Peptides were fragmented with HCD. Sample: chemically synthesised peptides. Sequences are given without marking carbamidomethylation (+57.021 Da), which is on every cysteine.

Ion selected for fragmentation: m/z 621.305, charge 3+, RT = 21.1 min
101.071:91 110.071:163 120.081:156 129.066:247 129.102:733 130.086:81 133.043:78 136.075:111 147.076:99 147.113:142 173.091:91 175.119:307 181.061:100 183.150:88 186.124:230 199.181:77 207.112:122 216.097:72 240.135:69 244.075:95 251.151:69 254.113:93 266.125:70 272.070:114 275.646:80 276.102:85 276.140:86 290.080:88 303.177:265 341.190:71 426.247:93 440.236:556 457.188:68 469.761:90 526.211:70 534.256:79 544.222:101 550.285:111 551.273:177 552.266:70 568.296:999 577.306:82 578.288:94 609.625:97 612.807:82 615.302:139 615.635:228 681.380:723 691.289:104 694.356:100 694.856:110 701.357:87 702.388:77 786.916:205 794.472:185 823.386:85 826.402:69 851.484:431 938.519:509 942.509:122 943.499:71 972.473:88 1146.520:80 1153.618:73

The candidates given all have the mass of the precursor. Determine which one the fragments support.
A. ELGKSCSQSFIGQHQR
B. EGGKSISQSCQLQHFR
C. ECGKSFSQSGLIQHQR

C, peptide ECGKSFSQSGLIQHQR. Matches (b and y ions) = 4 for A, 1 for B and 16 for C.

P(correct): 0.99
Assignments: [(101.071, "immonium Q"), (110.071, "immonium H"), (120.081, "immonium F"), (133.043, "immonium C(cam)"), (175.119, "y1+"), (186.124, "internal GK"), (216.097, "internal SQ"), (266.125, "internal QH"), (272.070, "b2-H2O+"), (276.140, "y4-NH3++"), (290.080, "b2+"), (303.177, "y2+"), (341.190, "y5++"), (426.247, "y7++"), (440.236, "y3+"), (457.188, "b4-H2O+"), (469.761, "y8++"), (526.211, "b10-NH3++"), (544.222, "b5-H2O+"), (550.285, "y4-H2O+"), (551.273, "y4-NH3+"), (568.296, "y4+"), (577.306, "y10++"), (578.288, "y15+++"), (615.302, "parent-H2O+++"), (615.635, "parent-NH3+++"), (681.380, "y5+"), (691.289, "b6-H2O+"), (694.356, "y12++"), (694.856, "y12++ M+1"), (786.916, "y14++"), (794.472, "y6+"), (851.484, "y7+"), (938.519, "y8+"), (1153.618, "y10+")]